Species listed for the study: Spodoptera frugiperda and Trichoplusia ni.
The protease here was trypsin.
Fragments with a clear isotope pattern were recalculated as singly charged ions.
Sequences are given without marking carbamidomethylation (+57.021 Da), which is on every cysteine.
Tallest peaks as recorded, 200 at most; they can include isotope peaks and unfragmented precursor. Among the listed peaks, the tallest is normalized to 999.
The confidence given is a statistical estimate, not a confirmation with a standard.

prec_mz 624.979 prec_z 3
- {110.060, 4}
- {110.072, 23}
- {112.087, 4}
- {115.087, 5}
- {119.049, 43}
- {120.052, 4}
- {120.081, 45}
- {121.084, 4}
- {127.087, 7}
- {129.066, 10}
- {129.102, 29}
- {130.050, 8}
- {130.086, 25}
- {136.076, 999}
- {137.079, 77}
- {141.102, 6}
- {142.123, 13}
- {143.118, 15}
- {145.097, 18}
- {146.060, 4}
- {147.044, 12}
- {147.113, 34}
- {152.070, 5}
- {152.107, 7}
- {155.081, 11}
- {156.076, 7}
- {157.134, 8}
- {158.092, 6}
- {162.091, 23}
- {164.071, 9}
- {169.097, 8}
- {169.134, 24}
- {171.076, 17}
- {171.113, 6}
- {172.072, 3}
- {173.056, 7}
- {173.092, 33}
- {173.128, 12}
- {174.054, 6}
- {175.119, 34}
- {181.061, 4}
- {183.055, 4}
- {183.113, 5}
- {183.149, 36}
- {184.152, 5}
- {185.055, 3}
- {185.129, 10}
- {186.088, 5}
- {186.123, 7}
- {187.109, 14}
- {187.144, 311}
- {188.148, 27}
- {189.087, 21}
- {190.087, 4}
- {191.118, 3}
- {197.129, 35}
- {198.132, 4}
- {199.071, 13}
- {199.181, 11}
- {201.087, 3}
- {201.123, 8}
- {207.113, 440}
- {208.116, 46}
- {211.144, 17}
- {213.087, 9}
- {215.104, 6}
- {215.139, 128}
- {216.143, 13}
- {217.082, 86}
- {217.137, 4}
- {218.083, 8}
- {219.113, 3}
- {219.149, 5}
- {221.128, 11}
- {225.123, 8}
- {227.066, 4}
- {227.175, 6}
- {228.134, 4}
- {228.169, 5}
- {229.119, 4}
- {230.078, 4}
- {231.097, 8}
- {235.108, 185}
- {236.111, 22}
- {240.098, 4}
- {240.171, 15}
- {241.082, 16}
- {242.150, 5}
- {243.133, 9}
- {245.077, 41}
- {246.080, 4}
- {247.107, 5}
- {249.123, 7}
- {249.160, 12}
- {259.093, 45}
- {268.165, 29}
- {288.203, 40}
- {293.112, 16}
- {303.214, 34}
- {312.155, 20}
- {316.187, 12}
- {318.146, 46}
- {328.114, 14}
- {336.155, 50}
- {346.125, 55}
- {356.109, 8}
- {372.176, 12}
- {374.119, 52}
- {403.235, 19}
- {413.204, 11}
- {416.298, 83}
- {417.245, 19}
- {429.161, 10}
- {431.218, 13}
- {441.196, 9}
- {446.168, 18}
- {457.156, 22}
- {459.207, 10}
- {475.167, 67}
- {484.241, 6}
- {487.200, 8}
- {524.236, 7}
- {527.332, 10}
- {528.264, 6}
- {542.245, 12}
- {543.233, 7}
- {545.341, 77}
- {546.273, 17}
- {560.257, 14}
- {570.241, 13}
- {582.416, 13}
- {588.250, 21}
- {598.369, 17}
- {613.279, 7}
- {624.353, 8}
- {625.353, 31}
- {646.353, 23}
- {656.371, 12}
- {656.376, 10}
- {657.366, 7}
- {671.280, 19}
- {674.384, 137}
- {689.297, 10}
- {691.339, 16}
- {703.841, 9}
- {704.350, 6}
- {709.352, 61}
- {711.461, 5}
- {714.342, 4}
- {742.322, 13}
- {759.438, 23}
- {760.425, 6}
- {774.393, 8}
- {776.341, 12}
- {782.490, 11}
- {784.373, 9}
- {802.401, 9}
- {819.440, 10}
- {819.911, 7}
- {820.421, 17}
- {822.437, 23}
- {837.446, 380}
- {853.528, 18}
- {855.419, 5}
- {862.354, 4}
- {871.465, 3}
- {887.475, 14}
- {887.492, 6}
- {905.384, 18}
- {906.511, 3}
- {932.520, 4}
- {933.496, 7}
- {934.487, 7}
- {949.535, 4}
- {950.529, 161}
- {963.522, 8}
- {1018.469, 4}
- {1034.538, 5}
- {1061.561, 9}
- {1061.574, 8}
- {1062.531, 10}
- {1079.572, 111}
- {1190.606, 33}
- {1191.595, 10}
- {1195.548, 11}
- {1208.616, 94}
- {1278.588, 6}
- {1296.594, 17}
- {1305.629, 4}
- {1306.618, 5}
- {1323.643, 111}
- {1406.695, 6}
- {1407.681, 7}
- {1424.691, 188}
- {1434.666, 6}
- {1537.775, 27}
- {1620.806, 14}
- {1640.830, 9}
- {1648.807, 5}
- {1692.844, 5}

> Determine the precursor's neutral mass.
Mass (neutral) 1871.915 Da, computed as (m/z − 1.00728) × 3.

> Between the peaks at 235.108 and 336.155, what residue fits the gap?
The distance between the peaks is 101.047, which fits the residue mass of threonine (T), 101.048.

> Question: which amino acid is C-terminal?
Lysine [K].

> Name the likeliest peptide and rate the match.
1. YATLTDEEIYEELRK, probability 99%

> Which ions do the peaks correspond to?
136.076 Imm-Y, 207.113 a_2, 837.446 y_6, 187.144 internal-TL-CO, 1424.691 y_11, 235.108 b_2, 950.529 y_7, 674.384 y_5, 215.139 internal-TL, 1079.572 y_8, 1323.643 y_10, 1208.616 y_9, 217.082 internal-TD, 416.298 y_3, 137.079 Imm-Y isotope, 545.341 y_4, 475.167 internal-TDEE, 346.125 internal-TDE, 374.119 internal-DEE, 336.155 b_3, 318.146 b_3-H2O, 208.116 a_2 isotope, 259.093 internal-EE, 245.077 internal-DE, 197.129 internal-TL-H2O, 303.214 y_2, 147.113 y_1, 173.092 internal-AT, 1190.606 y_9-H2O, 129.102 y_1-H2O, 188.148 internal-TL-CO isotope, 1537.775 y_12, 130.086 y_1-NH3, 236.111 b_2 isotope, 189.087 internal-TD-CO, 145.097 internal-AT-CO, 905.384 b_8-H2O, 820.421 y_6-NH3, 293.112 internal-YE, 241.082 internal-EE-H2O, 1620.806 y_13-H2O, 328.114 internal-TDE-H2O, 199.071 internal-TD-H2O, 216.143 internal-TL isotope, 372.176 internal-EEI, 776.341 b_7-H2O, 316.187 internal-TLT, 656.371 y_5-H2O, 155.081 internal-AT-H2O, 459.207 internal-LTDE, 527.332 y_4-H2O, 1191.595 y_9-NH3, 819.440 y_6-H2O, 243.133 internal-EI, 1061.561 y_8-H2O, 703.841 y_11-H2O++, 225.123 internal-EI-H2O, 231.097 internal-EE-CO, 356.109 internal-DEE-H2O, 218.083 internal-TD isotope, 487.200 internal-DEEI, 933.496 y_7-NH3, 819.911 y_13++, 1306.618 y_10-NH3, 1692.844 y_14-NH3, 227.066 internal-DE-H2O, 1018.469 b_9-H2O, 932.520 y_7-H2O, 112.087 Imm-R-NH3, 1305.629 y_10-H2O, 246.080 internal-DE isotope, 198.132 internal-TL-H2O isotope

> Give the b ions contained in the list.
b2 and b3.

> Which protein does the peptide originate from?
non-specific serine/threonine protein kinase (LOC118281939, A0A2H1WZB5, Spodoptera frugiperda), residues 199 to 213.

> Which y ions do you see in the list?
y1, y2, y3, y4, y5, y6, y7, y8, y9, y10, y11, y12 and y13.